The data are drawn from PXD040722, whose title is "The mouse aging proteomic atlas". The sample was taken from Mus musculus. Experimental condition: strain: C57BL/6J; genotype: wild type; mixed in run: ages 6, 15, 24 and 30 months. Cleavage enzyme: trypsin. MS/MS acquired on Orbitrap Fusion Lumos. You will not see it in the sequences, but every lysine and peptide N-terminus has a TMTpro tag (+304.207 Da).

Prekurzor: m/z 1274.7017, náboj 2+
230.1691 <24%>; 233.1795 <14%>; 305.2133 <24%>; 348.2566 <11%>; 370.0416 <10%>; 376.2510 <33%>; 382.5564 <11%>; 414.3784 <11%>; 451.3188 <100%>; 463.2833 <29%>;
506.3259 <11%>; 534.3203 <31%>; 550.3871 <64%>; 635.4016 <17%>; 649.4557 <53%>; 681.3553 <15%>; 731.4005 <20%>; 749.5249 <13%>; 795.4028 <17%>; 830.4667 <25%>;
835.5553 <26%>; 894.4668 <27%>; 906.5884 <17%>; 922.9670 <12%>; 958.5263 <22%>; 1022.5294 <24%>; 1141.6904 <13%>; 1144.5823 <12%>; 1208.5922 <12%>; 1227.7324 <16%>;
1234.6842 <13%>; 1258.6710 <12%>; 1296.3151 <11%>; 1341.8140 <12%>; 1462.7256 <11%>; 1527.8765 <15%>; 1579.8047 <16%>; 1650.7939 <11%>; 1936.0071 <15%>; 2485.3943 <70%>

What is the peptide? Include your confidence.
1) ASAM(+15.99)NVQGELSAYASVVVK	0.99

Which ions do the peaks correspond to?
y1	451.3188
y2	550.3871
y3	649.4557
b1	376.2510
b3	534.3203
b2	463.2833
b6	894.4668
y5	835.5553
b6-CH4SO	830.4667
cleaved tag	305.2133
b7	1022.5294
b7-CH4SO	958.5263
b5-CH4SO	731.4005
b5	795.4028
y6	906.5884
y9	1227.7324
b4	681.3553
b9	1208.5922
a1	348.2566
b12-NH3	1462.7256
a3	506.3259

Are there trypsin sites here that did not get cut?
The peptide contains none.

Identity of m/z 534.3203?
At m/z 534.3203 the ion is b3, which denotes the first 3 residues (ASA), charge 1+.

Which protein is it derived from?
Myomesin-1 (Myom1, Q62234), residues 333 to 351.

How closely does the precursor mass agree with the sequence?
Error +1.0 ppm vs. calculated m/z 1274.7005.